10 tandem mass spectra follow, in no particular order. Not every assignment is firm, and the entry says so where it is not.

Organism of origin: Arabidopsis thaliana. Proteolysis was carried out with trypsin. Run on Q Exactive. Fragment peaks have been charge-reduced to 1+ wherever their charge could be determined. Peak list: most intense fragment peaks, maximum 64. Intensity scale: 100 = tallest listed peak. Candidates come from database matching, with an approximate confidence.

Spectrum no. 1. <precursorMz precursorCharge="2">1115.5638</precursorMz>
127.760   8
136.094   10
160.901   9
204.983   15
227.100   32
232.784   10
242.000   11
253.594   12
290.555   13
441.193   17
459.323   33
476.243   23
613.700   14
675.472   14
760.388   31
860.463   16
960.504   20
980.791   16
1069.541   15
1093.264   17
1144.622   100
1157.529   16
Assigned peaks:
y11 1144.62
int(PE) 227.10
y7 760.39
y4 476.24
y9 960.50
int(PEVD) 441.19
b12 1157.53
Likeliest peptide: SSAPEVDDTALALTVANVNQSK, 60%

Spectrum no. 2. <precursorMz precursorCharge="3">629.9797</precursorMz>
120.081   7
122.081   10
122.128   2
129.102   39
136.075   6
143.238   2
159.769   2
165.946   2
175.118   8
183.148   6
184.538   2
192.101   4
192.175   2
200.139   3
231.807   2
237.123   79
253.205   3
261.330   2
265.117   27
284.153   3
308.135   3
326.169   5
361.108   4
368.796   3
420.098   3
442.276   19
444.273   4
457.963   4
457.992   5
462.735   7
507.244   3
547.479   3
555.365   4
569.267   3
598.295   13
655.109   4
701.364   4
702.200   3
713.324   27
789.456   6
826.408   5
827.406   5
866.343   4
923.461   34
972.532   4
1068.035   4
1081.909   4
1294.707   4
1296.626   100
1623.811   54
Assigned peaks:
y10 1296.63
a2 237.12
y14 1623.81
y7 923.46
b2 265.12
y5 713.32
y4 598.30
y1 175.12
imm F 120.08
imm Y 136.08
int(PLD) 326.17
y6 826.41
int(AK) 200.14
Likeliest peptide: TYAGAKPEFPLDFFER, 90%

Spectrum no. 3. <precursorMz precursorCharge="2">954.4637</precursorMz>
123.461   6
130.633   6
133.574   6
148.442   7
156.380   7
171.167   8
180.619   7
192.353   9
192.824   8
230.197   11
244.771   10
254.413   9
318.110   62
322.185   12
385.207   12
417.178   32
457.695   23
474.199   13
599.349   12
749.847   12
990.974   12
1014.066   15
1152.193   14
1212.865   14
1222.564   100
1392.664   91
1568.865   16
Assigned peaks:
y10 1222.56
y12 1392.66
b3 318.11
b4 417.18
y2 322.19
Likeliest peptide: AMDVVGISNEEQEAIFR, 90%

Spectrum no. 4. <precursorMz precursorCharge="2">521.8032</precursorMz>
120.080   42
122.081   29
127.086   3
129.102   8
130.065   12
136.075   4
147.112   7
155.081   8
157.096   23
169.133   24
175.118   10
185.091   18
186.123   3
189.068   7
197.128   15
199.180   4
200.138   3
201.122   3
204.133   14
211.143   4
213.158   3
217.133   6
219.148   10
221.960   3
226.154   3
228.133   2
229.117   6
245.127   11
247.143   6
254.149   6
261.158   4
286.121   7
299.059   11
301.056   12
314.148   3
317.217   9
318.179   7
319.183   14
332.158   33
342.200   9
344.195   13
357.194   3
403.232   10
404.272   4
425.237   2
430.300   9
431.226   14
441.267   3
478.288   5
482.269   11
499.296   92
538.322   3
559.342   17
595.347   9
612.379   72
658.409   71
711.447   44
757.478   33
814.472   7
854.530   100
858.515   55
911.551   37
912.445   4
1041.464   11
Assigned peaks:
y4 499.30
y5 612.38
y7 858.52
y6 711.45
imm F 120.08
b3 332.16
a2 157.10
b2 185.09
b4 431.23
int(PFV) 344.20
int(PF) 245.13
y4-NH3 482.27
y1 175.12
a4 403.23
int(FV-CO) 219.15
y5-NH3 595.35
int(PF-CO) 217.13
int(FV) 247.14
y8^2+ 478.29
int(LP) 211.14
int(LN-CO) 200.14
int(VL) 213.16
b3-H2O 314.15
int(LN) 228.13
Likeliest peptide: SPFVLPLNR, 99%

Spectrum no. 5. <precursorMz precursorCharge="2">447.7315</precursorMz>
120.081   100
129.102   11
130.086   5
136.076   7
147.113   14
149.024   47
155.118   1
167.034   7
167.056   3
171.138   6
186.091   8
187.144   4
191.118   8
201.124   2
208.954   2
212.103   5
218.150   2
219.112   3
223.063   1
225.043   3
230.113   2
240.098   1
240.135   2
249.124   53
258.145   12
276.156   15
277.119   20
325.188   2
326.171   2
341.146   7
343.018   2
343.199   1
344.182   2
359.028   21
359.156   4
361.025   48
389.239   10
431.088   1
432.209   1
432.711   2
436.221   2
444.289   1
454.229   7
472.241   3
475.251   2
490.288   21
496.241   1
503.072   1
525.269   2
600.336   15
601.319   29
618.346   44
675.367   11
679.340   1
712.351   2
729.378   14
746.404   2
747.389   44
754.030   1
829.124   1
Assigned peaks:
imm F 120.08
a2 249.12
y6 747.39
y5 618.35
y5-NH3 601.32
y4 490.29
b2 277.12
y5-H2O 600.34
y2 276.16
y1 147.11
y6-H2O 729.38
y2-H2O 258.15
y1-H2O 129.10
y3 389.24
int(EQT-H2O) 341.15
y1-NH3 130.09
int(QT-H2O) 212.10
int(EQT) 359.16
int(EQTI) 472.24
int(QTI-H2O) 325.19
int(QT) 230.11
int(TIE) 344.18
int(TIE-H2O) 326.17
int(QTI) 343.20
Likeliest peptide: FEQTIEK, 99%

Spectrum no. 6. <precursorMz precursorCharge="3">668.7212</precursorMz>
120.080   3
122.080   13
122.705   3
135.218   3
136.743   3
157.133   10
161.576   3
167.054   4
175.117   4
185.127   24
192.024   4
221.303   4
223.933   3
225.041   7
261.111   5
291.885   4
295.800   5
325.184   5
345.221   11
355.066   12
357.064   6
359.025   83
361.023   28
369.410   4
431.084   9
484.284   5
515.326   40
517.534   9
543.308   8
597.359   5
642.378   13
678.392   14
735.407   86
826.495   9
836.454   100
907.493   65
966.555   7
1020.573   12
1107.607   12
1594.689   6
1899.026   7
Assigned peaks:
y8 836.45
y7 735.41
y9 907.49
y5 515.33
b2 185.13
y6 678.39
b7 642.38
y11 1107.61
y10 1020.57
y3 345.22
a2 157.13
b9 826.50
b6 543.31
b11-H2O 966.56
y1 175.12
Likeliest peptide: LATSAVVLAASLATGYGLGLR, 99%

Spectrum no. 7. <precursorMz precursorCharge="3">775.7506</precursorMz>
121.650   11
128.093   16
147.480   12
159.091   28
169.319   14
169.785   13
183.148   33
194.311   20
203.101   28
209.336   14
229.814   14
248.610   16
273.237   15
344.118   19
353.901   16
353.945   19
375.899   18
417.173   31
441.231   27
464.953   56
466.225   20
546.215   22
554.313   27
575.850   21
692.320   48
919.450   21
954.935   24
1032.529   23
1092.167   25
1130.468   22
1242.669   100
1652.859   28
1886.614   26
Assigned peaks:
y11 1242.67
y6 692.32
b3 417.17
a2 203.10
imm W 159.09
int(LPTE) 441.23
int(PTEII) 554.31
y9 1032.53
int(PEFGD) 546.22
y8 919.45
y4 466.23
Likeliest peptide: TEWLPTEIIPIINIPEFGDK, 90%

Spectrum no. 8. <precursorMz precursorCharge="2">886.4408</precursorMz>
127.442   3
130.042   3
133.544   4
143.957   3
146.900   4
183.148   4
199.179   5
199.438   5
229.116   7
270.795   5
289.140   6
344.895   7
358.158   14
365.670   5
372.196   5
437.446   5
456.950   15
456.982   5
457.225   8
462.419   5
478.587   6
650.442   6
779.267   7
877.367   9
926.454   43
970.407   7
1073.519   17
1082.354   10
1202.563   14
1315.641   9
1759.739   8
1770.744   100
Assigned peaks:
y8 926.45
y9 1073.52
y10 1202.56
b3 358.16
y11 1315.64
b4 457.23
b2 229.12
Likeliest peptide: IDEVIEFPLPGEEER, 90%

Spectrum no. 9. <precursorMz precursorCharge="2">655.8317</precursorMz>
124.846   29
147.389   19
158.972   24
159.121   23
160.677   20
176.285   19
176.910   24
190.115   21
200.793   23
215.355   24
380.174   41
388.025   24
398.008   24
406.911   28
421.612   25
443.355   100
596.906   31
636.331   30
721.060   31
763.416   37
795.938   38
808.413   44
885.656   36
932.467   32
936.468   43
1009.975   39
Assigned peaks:
y8 808.41
y9 936.47
y6 636.33
Likeliest peptide: SSSLQTASSSSIR, 90%

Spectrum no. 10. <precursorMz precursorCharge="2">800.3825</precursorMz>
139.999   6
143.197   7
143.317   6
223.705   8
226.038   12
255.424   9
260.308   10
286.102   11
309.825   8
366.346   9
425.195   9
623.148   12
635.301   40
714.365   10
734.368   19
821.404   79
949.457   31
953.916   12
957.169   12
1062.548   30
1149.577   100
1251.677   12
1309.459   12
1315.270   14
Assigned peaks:
y10 1149.58
y7 821.40
y5 635.30
y8 949.46
y9 1062.55
y6 734.37
b3-H2O 286.10
Likeliest peptide: DTSFSLQSVEDIMK, 90%